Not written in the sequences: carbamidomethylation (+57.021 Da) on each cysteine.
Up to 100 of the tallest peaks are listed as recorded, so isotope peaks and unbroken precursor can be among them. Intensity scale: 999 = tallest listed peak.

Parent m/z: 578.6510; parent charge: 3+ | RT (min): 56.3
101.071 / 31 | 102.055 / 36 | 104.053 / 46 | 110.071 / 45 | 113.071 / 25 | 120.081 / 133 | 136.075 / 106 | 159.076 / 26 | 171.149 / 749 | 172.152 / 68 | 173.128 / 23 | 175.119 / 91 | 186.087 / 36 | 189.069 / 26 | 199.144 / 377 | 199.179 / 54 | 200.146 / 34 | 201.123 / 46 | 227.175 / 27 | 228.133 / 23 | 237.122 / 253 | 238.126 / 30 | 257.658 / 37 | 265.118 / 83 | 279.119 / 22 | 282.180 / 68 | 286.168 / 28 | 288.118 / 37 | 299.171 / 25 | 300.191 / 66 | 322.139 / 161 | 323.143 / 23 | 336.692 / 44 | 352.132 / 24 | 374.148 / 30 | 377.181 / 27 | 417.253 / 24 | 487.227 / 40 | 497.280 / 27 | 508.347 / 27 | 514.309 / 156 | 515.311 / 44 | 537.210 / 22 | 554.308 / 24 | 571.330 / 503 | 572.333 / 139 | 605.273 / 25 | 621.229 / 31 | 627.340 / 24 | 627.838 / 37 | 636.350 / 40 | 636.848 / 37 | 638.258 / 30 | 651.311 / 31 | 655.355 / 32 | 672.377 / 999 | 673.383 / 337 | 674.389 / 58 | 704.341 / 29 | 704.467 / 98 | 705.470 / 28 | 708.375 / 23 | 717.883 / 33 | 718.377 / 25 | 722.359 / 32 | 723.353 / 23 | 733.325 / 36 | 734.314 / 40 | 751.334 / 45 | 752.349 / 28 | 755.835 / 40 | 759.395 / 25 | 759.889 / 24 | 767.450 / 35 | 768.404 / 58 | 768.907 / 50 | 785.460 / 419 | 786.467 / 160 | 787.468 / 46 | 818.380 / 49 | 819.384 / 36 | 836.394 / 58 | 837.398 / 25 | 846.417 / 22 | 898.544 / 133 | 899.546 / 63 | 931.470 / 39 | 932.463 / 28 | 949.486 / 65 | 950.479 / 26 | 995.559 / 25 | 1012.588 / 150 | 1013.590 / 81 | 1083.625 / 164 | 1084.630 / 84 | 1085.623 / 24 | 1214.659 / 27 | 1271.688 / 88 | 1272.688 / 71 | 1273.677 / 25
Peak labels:
- y3, 417.253
- y4, 514.309
- y4 2+, 257.658
- y5, 571.330
- y5 2+, 286.168
- y6, 672.377
- y6 2+, 336.692
- y7, 785.460
- y8, 898.544
- y9, 1012.588
- y10, 1083.625
- y11, 1214.659
- y12, 1271.688
- y12 2+, 636.350
- y13 2+, 717.883
- y14 2+, 768.404
- b2, 199.144
- b3, 300.191
- b6, 651.311
- b7, 722.359
- b8, 836.394
- b9, 949.486
- y4-NH3, 497.280
- y5-NH3, 554.308
- y6-NH3, 655.355
- y7-H2O, 767.450
- y9-NH3, 995.559
- y12-H2O 2+, 627.340
- y12-NH3 2+, 627.838
- y14-H2O 2+, 759.395
- b3-H2O, 282.180
- b7-H2O, 704.341
- b8-H2O, 818.380
- b9-H2O, 931.470
- a2, 171.149
- TG internal, 159.076
- VT-CO internal, 173.128
- AN internal, 186.087
- GM internal, 189.069
- LL-CO internal, 199.179
- VT internal, 201.123
- LL internal, 227.175
- NL internal, 228.133
- TY-CO internal, 237.122
- TY internal, 265.118
- ANL internal, 299.171
- TYG internal, 322.139
- YGM internal, 352.132
- GMAN internal, 374.148
- imm. M, 104.053
- imm. Y, 136.075
- a2 M+1, 172.152
- b2 M+1, 200.146
- TY-CO internal M+1, 238.126
- TYG internal M+1, 323.143
- y4 M+1, 515.311
- y5 M+1, 572.333
- y12 2+ M+1, 636.848
- y6 M+1, 673.383
- y6 M+2, 674.389
- y14 2+ M+1, 768.907
- y7 M+1, 786.467
- y7 M+2, 787.468
- b8-H2O M+1, 819.384
- b8 M+1, 837.398
- y8 M+1, 899.546
- y9 M+1, 1013.590
- y10 M+1, 1084.630
- y12 M+1, 1272.688
Suggested sequence: VVTYGMANLLTGPKRN
Confidence: 0.99
Alternatives: none
Monoisotopic mass: 1732.9294 Da
Matched intensity: 86%
Bond coverage: 12 of 15
Protein's organism: Homo sapiens
Order not shown by the fragments: K14-N16

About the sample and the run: The sample comes from Homo sapiens. Conditions of this sample: extract: diGly (K-epsilon-GG) ubiquitin remnant enrichment; method: triplex SILAC (light/medium/heavy), basic reversed-phase fractionation, Q Exactive; silac mix: light lenalidomide 1 uM, medium lenalidomide 0.1 uM, heavy DMSO; fraction: 5. Fragmentation mode: HCD.